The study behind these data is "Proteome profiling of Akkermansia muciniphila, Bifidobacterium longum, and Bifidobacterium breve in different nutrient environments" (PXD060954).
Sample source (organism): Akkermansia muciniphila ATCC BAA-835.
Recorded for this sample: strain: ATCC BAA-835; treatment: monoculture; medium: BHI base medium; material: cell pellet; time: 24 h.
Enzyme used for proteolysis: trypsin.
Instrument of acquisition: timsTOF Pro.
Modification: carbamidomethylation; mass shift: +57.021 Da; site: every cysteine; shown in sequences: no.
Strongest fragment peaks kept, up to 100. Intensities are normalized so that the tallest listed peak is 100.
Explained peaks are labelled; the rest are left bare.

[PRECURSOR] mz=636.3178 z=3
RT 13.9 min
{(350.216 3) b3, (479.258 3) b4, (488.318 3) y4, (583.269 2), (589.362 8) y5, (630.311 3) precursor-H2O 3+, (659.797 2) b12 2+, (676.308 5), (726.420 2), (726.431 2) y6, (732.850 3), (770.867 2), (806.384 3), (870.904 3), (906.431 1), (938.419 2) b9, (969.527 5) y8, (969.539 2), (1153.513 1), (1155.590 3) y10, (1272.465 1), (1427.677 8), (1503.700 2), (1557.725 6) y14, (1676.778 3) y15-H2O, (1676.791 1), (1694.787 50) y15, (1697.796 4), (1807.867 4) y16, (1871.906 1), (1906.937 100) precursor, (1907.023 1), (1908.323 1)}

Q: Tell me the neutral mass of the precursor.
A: 1905.932 Da, where the mass equals 3 times (m/z − 1.00728).

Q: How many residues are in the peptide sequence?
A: Number of residues: 17.

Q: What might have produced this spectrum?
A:
* VIHEGTDADGWHTLTVR (99%)

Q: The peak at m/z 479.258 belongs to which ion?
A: The ion observed at m/z 479.258 is b4. It represents the first 4 residues (VIHE), charge 1+.

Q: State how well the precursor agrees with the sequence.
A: The calculated m/z comes out at 636.3184, for an error of -0.9 ppm.